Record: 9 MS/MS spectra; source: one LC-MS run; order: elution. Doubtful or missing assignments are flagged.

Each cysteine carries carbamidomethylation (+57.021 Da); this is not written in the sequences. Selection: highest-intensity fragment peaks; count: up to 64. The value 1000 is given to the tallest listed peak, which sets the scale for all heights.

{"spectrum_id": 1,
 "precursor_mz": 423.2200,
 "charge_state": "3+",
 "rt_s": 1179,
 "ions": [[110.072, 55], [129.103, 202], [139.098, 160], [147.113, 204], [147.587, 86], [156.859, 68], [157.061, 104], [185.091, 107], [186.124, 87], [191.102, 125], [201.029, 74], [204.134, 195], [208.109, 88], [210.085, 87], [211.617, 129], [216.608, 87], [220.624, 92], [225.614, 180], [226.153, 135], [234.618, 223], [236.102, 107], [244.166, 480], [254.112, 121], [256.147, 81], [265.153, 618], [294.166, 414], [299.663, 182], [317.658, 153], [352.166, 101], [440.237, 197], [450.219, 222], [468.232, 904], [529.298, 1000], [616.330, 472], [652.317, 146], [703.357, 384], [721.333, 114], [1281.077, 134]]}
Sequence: RHSSPSSPTSPK, very likely, 90%
Protein's organism: Homo sapiens; Stretches of unproven order: R1-H2, P8-S10
Fragment annotation:
110.072,H immonium
129.103,y1-H2O
147.113,y1
147.587,b2++
185.091,internal-SP
191.102,b3++
225.614,b4-H2O++
226.153,y2-H2O
234.618,b4++
244.166,y2
256.147,y5-H2O++
265.153,y5++
294.166,b2
299.663,y6-H2O++
317.658,b6-H2O++
440.237,a4
450.219,b4-H2O
468.232,b4
529.298,y5
616.330,y6
652.317,b6
703.357,y7
721.333,b7-H2O

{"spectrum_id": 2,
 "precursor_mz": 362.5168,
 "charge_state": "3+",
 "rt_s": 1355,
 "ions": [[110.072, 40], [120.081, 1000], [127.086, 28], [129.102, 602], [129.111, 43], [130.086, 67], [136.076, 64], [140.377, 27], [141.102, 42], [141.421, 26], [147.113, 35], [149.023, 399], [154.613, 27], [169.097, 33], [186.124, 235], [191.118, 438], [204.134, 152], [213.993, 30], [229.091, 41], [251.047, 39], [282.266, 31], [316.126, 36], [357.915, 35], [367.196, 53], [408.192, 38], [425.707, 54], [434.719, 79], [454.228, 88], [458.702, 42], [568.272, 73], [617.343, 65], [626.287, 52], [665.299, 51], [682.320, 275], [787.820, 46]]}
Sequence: AFGKNNSYGK, near certain, 99%
Protein's organism: Homo sapiens; Stretches of unproven order: A1-K4
Fragment annotation:
120.081,F immonium
129.102,y1-H2O
130.086,y1-NH3
136.076,Y immonium
147.113,y1
186.124,y2-H2O
191.118,a2
204.134,y2
229.091,internal-NN
316.126,internal-NNS
367.196,y3
425.707,y8-NH3++
454.228,y4
568.272,y5
665.299,y6-NH3
682.320,y6

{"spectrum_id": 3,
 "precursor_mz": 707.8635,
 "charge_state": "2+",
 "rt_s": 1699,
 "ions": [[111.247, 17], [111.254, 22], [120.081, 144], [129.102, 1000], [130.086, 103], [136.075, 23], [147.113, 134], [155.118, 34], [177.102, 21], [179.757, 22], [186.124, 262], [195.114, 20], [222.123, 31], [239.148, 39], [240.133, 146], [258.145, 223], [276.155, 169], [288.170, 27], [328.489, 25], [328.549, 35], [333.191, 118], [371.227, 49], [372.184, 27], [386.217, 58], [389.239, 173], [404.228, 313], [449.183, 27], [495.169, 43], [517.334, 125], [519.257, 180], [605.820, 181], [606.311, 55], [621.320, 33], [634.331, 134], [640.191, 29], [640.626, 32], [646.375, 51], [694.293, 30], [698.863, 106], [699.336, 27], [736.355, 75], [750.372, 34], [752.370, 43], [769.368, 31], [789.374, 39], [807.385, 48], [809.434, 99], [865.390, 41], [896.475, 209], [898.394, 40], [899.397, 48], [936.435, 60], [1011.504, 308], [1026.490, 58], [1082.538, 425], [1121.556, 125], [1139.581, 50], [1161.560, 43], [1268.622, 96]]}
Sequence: FGKADSYEKLEK, near certain, 99%
Protein's organism: Homo sapiens; Stretches of unproven order: none
Fragment annotation:
120.081,F immonium
129.102,y1-H2O
130.086,y1-NH3
136.075,Y immonium
147.113,y1
177.102,a2
186.124,internal-GK
258.145,y2-H2O
276.155,y2
333.191,b3
371.227,y3-H2O
386.217,b4-H2O
389.239,y3
404.228,b4
495.169,internal-DSYE
517.334,y4
519.257,b5
605.820,y10++
634.331,y11++
646.375,y5
698.863,prec-H2O++
809.434,y6
896.475,y7
898.394,b8
1011.504,y8
1026.490,b9
1082.538,y9
1121.556,b10-H2O
1139.581,b10
1268.622,b11

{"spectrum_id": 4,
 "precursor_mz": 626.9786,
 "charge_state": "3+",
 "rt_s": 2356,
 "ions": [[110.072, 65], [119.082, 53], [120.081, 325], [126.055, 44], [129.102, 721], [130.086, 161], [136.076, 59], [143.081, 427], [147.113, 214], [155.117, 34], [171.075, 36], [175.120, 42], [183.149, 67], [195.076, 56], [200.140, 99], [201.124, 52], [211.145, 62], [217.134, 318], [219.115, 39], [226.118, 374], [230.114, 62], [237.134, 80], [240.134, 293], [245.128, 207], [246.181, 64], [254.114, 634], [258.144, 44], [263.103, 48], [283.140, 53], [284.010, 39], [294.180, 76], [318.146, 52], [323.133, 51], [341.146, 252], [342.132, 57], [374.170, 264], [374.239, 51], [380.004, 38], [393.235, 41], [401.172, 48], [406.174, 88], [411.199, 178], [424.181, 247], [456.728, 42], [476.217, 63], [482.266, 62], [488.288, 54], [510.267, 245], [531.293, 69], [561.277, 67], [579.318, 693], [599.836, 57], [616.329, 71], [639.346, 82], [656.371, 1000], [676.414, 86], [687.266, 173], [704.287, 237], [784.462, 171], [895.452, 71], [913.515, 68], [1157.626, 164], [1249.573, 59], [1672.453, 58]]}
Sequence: (ac)-TQSTFDPFEKPANQVK, near certain, 99%
Protein's organism: Homo sapiens; Stretches of unproven order: T1-D6, P7-F8, P11-N13
Fragment annotation:
120.081,F immonium
129.102,y1-H2O
130.086,y1-NH3
147.113,y1
217.134,internal-PF-CO
240.134,internal-EK-H2O
245.128,internal-PF
246.181,y2
254.114,b2-H2O
258.144,internal-EK
263.103,internal-FD
283.140,internal-PAN
341.146,b3-H2O
342.132,b3-NH3
374.170,internal-PFE
374.239,y3
411.199,internal-PANQ
510.267,internal-PANQV
579.318,y10++
639.346,y6-NH3
656.371,y6
704.287,b6-H2O
784.462,y7
913.515,y8
1157.626,y10

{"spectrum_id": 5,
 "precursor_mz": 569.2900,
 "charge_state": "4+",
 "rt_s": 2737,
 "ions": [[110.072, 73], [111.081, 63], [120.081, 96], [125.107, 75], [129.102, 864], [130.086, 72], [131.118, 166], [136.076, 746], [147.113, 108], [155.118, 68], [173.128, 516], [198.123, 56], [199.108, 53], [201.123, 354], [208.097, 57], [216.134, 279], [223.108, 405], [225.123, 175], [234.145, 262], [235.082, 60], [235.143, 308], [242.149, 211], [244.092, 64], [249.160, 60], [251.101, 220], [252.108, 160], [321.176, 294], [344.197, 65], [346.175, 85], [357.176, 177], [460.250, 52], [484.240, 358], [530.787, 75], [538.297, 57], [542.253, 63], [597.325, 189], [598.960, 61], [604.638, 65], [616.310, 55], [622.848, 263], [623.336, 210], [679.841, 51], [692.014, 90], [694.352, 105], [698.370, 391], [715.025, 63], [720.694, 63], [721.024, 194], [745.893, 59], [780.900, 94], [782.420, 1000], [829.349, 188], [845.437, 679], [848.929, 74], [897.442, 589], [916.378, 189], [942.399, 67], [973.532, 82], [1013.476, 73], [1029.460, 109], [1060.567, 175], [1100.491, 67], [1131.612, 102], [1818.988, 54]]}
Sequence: LSYVN(deam)HAEDLASKLLQCSPK, likely, 80% / LSYVNHAEDLASKLLQCSPK with an M+1 precursor, long shot, 5%
Protein's organism: Homo sapiens
Fragment annotation (top candidate):
110.072,H immonium
129.102,y1-H2O
130.086,y1-NH3
136.076,Y immonium
147.113,y1
173.128,a2
201.123,b2
346.175,b3-H2O
530.787,y9++
604.638,y16+++
622.848,y11++
692.014,y18+++
721.024,y19+++
845.437,y7
848.929,y15++
897.442,y16-H2O++
973.532,y8
1060.567,y9
1131.612,y10

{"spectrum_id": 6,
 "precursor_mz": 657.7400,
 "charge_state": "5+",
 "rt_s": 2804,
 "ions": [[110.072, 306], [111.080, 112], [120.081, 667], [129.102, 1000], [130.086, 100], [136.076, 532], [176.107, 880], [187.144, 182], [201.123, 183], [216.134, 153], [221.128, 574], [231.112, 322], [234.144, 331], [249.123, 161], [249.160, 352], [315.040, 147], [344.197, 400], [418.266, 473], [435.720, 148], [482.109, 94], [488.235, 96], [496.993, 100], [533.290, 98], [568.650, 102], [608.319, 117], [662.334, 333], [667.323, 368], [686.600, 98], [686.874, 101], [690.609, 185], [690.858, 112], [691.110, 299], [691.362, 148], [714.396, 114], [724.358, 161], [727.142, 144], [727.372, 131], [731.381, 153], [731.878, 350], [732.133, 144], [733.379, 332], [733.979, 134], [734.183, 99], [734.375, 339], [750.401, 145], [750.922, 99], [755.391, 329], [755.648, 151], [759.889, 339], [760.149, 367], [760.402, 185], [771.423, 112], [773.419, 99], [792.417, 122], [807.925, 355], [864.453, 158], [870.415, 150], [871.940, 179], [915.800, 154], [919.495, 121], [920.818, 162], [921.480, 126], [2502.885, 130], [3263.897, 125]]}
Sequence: FTLYSSKNLRQAWNKLSYVN(deam)HAEDLASK, likely, 70% / FTLYSSKNLRQAWNKLSYVNHAEDLASK with an M+1 precursor, long shot, 5% / FTLYSSKNLRQAWN(deam)KLSYVNHAEDLASK, long shot, 5%
Fragment annotation (top candidate):
110.072,H immonium
120.081,F immonium
129.102,y1-H2O
130.086,y1-NH3
136.076,Y immonium
201.123,y4-NH3++
216.134,y2-H2O
221.128,a2
231.112,b2-H2O
234.144,y2
249.123,b2
344.197,b3-H2O
418.266,y4
435.720,y8++
533.290,y5
662.334,y6
724.358,y13++
733.379,y7
734.375,b18+++
870.415,y8
919.495,b15++
920.818,y24+++

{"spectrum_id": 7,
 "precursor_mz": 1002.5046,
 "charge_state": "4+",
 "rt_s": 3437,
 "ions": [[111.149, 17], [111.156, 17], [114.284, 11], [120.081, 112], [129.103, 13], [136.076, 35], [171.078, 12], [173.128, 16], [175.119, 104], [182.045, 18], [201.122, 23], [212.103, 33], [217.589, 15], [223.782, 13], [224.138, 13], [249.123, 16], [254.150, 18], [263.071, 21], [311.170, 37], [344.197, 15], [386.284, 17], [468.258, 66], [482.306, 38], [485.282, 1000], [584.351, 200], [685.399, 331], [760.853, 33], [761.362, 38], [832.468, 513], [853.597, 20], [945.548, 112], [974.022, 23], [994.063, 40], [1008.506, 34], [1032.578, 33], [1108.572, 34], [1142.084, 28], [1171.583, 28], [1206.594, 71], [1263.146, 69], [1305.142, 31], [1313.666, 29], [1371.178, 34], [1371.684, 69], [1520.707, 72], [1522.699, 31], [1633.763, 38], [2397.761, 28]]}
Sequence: LSAQAALSHEYFSDLPPRLWELTDM(ox)SSIFTVPNVR, near certain, 99%
Protein's organism: Homo sapiens; Stretches of unproven order: L1-S2, A3-E10, F12-D14, P16-W20, M25-S26, P32-V34
Fragment annotation:
120.081,F immonium
136.076,Y immonium
173.128,a2
175.119,y1
201.122,b2
212.103,internal-PN
249.123,internal-FT
254.150,b3-H2O
263.071,internal-DM(ox)
311.170,internal-VPN
468.258,y4-NH3
485.282,y4
584.351,y5
685.399,y6
760.853,b14++
832.468,y7
945.548,y8
1008.506,b10
1032.578,y9
1142.084,b20++
1171.583,b11
1206.594,b21++
1263.146,b22++
1305.142,b23-NH3++
1313.666,b23++
1371.178,b24++
1371.684,b24++ isotope
1520.707,b14
1522.699,b27-H2O++
1633.763,b15

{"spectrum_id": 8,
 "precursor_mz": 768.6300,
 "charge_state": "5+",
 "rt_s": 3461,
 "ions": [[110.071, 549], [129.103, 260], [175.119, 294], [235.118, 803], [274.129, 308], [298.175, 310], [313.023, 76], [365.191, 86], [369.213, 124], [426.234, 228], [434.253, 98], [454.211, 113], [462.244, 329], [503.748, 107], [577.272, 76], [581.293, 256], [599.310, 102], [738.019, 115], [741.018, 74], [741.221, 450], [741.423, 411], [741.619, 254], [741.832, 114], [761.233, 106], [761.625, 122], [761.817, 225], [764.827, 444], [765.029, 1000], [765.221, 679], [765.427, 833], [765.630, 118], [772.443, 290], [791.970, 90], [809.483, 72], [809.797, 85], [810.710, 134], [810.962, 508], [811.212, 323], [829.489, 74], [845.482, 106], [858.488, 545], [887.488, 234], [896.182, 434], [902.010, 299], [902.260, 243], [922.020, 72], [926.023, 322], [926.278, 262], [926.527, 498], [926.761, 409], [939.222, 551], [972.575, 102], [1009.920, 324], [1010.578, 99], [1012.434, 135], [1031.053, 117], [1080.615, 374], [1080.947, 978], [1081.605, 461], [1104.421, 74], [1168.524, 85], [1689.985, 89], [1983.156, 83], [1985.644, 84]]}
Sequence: HPGGLHPDNVKLFLFQLLRGLSYIHQRYILHR with an M+1 precursor, likely, 80%
Fragment annotation:
110.071,H immonium
175.119,y1
235.118,b2
274.129,b3-H2O
365.191,internal-GGLH
434.253,a5
454.211,b9-H2O++
462.244,b5
503.748,b10-H2O++
581.293,b6-H2O
599.310,b6
741.018,y31^5
741.221,y31^5 isotope
741.423,y31^5 2nd isotope
741.619,y31^5 3rd isotope
764.827,prec-H2O^5
765.029,prec-NH3^5
858.488,y20+++
896.182,y21+++
1009.920,y24+++
1010.578,y16-H2O++
1080.615,y26+++
1080.947,y26+++ isotope

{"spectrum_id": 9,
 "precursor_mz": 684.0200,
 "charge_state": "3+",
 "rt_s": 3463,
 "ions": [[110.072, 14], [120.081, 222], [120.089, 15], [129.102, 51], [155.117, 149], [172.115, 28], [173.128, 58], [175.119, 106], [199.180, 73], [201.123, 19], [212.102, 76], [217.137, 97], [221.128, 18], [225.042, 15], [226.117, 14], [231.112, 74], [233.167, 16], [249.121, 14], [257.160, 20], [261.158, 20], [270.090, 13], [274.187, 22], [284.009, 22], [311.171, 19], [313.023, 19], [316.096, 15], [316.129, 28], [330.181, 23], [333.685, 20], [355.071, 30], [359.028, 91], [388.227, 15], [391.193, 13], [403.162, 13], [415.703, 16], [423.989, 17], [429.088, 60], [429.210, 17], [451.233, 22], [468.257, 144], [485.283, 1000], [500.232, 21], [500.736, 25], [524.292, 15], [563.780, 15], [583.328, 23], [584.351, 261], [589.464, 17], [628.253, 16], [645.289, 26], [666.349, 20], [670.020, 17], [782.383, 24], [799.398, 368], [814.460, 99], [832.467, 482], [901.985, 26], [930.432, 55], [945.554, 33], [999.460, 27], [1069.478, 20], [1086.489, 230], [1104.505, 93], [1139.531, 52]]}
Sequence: (ac)-LWELTDMSSIFTVPNVR, very likely, 90%
Protein's organism: Homo sapiens; Stretches of unproven order: L1-S9, F11-T12
Fragment annotation:
120.081,F immonium
173.128,internal-SI-CO
175.119,y1
201.123,internal-SI
212.102,internal-PN
221.128,internal-FT-CO
231.112,internal-FT-H2O
233.167,internal-IF-CO
249.121,internal-FT
257.160,y2-NH3
261.158,internal-IF
274.187,y2
311.171,internal-VPN
316.129,internal-WE
388.227,y3
429.210,internal-WEL
468.257,y4-NH3
485.283,y4
584.351,y5
814.460,y7-H2O
832.467,y7
945.554,y8

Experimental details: The sample originates from Homo sapiens. Cleavage enzyme: trypsin. Method used for fragmentation: HCD.